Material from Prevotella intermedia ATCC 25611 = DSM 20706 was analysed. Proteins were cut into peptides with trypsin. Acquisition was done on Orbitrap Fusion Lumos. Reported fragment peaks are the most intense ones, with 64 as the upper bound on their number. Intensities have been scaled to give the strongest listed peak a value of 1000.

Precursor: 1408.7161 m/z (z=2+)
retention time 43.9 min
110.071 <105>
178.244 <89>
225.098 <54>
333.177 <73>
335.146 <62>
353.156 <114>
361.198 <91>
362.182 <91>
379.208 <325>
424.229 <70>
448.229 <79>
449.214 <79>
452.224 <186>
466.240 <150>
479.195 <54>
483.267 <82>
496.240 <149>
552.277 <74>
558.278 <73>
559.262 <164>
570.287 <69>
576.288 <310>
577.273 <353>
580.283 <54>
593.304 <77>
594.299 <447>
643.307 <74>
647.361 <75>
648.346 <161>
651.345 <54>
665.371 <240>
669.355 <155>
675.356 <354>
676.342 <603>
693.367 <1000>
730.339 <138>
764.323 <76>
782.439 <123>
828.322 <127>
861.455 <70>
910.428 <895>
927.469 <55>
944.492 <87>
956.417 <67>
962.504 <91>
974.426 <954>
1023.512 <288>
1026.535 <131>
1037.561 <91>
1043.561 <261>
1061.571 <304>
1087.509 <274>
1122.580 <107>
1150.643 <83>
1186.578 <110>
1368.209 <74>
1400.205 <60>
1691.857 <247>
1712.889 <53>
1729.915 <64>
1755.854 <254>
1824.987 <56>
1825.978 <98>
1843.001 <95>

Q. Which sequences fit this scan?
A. QLHSQVPATVPANSSIVLPM(+15.99)SFYADK (confidence 99%)

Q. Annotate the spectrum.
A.
y3 +ADK 333.177
y4 +Y 496.240
y5 +F 643.307
y6 +S 730.339
y8 +PM(+15.99) 974.426
y9 +L 1087.509
y10 +V 1186.578
y16 1755.854
b3 +QLH 379.208
b4 +S 466.240
b5 +Q 594.299
b6 +V 693.367
b8 +PA 861.455
b9 +T 962.504
b10 +V 1061.571
b17 1729.915
b18 +L 1843.001
y8-CH4SO 910.428
y8-H2O 956.417
y9-CH4SO 1023.512
y10-CH4SO 1122.580
y16-CH4SO 1691.857
b3-H2O 361.198
b3-NH3 362.182
b4-H2O 448.229
b4-NH3 449.214
b5-H2O 576.288
b5-NH3 577.273
b6-H2O 675.356
b6-NH3 676.342
b9-H2O 944.492
b10-H2O 1043.561
b17-NH3 1712.889
b18-H2O 1824.987
b18-NH3 1825.978
a6 665.371
parent-NH3²⁺ 1400.205
HS internal 225.098
HSQ-H2O internal 335.146
HSQ internal 353.156
HSQV internal 452.224
PM(+15.99)SF internal 479.195
PANSSI internal 570.287
immonium H 110.071